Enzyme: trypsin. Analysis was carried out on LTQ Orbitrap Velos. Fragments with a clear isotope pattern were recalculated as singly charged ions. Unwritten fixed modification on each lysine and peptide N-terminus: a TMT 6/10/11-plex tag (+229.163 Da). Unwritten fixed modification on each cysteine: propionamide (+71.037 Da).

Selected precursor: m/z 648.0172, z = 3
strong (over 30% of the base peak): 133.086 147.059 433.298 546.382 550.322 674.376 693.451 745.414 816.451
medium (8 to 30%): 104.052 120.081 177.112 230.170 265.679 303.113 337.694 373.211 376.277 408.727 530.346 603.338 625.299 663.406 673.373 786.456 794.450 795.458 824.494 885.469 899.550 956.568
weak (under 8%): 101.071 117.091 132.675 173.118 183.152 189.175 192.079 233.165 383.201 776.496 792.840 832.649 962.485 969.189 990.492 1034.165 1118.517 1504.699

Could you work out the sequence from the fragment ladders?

The precursor ion at m/z 648.0172 carries charge 3+, so its neutral mass is 1941.030 Da.

y ladder (C-terminus first), start = water + proton (19.018):
y1 376.277: +357.259 = K(+229.16)
y2 433.298: +57.021 = G
y3 546.382: +113.084 = L/I
y4 693.451: +147.069 = F
y5 824.494: +131.043 = M
MH+ minus the last y ion: 1117.54 = an unassigned stretch

b ladder, starting at 1.007 for a proton, read from the N-terminus:
b ion 603.338: +602.331 = an unassigned stretch
b ion 674.376: +71.038 = A
b ion 745.414: +71.038 = A
b ion 816.451: +71.037 = A
b ion 990.492: +174.041 = C(+71.04)

b 990.492 plus y 824.494 differs from the neutral mass plus two protons by 128.06 = Q

That gives (602.331 Da)AAACQMFLGK; these steps do not settle the rest. Mass does not tell L from I, so L stands for either.

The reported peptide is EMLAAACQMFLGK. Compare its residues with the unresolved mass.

Gap 602.331 -> [TMT6plex]-EML (602.330)
Total: 1941.029 Da calculated, 1941.030 Da from the precursor.

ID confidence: 0.99
Fragment annotation:
m/z 101.071: immonium Q
m/z 104.052: immonium M
m/z 120.081: immonium F
m/z 230.170: intact tag
m/z 303.113: int. CQ
m/z 376.277: y1
m/z 433.298: y2
m/z 546.382: y3
m/z 603.338: b3
m/z 674.376: b4
m/z 693.451: y4
m/z 745.414: b5
m/z 816.451: b6
m/z 824.494: y5
m/z 990.492: b7